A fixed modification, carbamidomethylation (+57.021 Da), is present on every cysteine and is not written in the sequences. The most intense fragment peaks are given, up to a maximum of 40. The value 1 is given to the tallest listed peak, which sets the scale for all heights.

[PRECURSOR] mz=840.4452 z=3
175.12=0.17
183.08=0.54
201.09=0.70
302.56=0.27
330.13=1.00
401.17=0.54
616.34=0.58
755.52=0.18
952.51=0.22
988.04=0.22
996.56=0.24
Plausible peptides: {"[+42.0106]-SAEAQPEVIVRPVRDVDAEALGR": "60%"}
Peak labels:
m/z 175.12: y(1)
m/z 183.08: b(2)-18
m/z 201.09: b(2)
m/z 330.13: b(3)
m/z 401.17: b(4)
m/z 616.34: y(6)

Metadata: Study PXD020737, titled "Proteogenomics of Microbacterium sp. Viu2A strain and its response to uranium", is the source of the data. Biological source: Microbacterium sp. Conditions of this sample: strain: Viu2A. Protein digestion was performed with trypsin. Instrument used: Q Exactive HF.